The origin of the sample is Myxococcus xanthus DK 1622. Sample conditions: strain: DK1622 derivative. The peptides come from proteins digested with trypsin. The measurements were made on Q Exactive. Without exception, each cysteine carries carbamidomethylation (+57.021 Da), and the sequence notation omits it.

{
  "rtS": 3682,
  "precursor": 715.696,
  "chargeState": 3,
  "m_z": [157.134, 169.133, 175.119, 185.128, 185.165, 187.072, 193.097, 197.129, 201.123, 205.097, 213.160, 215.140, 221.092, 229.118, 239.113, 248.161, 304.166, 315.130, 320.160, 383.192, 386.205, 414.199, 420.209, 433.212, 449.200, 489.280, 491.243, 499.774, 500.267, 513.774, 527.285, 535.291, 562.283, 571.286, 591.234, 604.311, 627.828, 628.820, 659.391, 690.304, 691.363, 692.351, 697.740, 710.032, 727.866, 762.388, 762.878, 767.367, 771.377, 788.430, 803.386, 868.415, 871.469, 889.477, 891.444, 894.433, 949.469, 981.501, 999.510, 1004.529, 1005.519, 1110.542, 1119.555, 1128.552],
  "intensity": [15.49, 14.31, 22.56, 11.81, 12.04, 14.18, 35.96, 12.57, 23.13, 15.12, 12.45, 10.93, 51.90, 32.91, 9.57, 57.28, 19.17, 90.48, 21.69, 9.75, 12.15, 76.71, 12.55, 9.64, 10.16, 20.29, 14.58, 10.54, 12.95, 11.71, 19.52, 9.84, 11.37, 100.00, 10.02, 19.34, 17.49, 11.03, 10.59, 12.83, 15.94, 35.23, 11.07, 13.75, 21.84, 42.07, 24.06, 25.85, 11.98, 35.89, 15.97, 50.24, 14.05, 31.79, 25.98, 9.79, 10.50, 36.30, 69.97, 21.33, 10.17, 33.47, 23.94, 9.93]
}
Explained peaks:
mz,ion
248.16,y2
420.21,y4
491.24,y5
691.36,y7
891.44,y9
1004.53,y10
1119.56,y11
999.51,y18++
659.39,b5
788.43,b6
889.48,b7
513.77,b8++
571.29,b9++
627.83,b10++
692.35,b11++
727.87,b12++
771.38,b13++
949.47,b17++
386.21,b6-NH3++
871.47,b7-H2O
562.28,b9-H2O++
762.88,b13-NH3++
710.03,prec-NH3+++
157.13,int. LA-CO
185.13,int. LA
201.12,int. SL
229.12,int. DL
239.11,int. TH
Likeliest peptide: FRELLETHDLEASLAGDTK, probability 99%
Modified residues: none; Monoisotopic mass: 2144.0750 Da; Bonds covered: 13 of 18; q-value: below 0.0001; Protein: Tetratricopeptide repeat protein (MXAN_3438, Q1D6T8); Protein positions: 557-575; Organism: Myxococcus xanthus; Residues the ladder does not order: R2-L5, G16-D17, T18-K19